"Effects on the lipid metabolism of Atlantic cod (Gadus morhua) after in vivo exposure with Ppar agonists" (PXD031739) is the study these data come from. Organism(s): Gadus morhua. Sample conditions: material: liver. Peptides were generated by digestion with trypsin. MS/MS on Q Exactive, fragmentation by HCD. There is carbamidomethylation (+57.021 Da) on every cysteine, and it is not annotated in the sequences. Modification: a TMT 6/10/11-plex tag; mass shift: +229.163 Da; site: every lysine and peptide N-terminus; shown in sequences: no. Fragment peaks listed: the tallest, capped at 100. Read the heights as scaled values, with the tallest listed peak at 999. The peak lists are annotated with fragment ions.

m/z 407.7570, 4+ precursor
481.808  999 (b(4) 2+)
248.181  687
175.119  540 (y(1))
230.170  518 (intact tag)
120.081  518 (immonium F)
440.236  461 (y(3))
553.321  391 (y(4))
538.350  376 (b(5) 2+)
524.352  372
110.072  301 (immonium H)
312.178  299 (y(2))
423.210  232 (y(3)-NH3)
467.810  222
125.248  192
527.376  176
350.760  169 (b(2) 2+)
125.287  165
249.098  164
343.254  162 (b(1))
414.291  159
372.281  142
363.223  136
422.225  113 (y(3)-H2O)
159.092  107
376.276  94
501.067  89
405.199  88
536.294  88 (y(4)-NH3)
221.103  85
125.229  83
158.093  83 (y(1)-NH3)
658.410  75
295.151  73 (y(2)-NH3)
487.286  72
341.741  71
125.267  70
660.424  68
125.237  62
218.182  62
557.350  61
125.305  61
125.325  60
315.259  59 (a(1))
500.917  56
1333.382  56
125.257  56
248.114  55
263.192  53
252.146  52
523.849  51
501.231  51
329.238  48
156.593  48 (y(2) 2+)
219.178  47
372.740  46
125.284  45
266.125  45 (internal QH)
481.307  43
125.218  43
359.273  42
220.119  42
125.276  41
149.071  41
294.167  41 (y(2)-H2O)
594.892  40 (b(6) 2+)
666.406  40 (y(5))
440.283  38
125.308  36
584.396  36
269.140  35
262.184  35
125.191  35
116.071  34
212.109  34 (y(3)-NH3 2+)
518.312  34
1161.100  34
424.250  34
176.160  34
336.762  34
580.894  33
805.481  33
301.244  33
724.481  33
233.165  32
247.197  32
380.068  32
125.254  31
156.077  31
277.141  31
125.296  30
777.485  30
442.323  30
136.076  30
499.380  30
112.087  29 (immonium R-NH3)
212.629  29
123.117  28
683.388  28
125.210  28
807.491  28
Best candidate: LKDFLLQHR 0.99
Modifications: only the fixed ones
Theoretical neutral mass: 1626.9975 Da
Error: +0.8 ppm
Matched intensity: 51%
Bonds covered: 7 of 8
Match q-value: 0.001
Protein match: Syntaxin 18 (STX18, A0A8C5ARU2)
Protein positions: 128-136
Observed mass: 1626.999 Da
Order not shown by the fragments: D3-F4